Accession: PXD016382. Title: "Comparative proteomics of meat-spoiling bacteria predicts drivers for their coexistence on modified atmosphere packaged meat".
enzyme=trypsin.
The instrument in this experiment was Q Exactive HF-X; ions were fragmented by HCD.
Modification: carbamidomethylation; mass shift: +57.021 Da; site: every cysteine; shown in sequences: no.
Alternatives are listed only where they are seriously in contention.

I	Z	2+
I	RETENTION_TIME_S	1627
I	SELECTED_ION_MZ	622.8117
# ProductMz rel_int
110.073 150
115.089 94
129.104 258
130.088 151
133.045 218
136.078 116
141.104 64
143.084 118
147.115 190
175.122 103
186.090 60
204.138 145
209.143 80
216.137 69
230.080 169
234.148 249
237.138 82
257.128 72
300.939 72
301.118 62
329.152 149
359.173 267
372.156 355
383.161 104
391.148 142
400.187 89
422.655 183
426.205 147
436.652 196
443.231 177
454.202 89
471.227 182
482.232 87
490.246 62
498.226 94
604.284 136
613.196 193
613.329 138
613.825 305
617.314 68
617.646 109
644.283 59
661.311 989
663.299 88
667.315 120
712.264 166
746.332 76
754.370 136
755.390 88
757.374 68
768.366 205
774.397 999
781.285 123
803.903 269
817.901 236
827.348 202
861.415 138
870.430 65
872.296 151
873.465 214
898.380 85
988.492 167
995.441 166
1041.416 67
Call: AANDVIGNNSNR
How sure: 99%
Chemical formula: C48H81N19O20; Bonds covered: 8 of 11; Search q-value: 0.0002; Measured neutral mass: 1243.609 Da
Fragment ions: y1 = 175.122 | y4 = 490.246 | y5 = 604.284 | y6 = 661.311 | y7 = 774.397 | y8 = 873.465 | y9 = 988.492 | b2 = 143.084 | b3 = 257.128 | b4 = 372.156 | b5 = 471.227 | y3-NH3 = 359.173 | y6-NH3 = 644.283 | y7-NH3 = 757.374 | b5-NH3 = 454.202 | a2 = 115.089 | a5 = 443.231 | int(AND) = 301.118 | int(NDV) = 329.152 | int(ANDV) = 400.187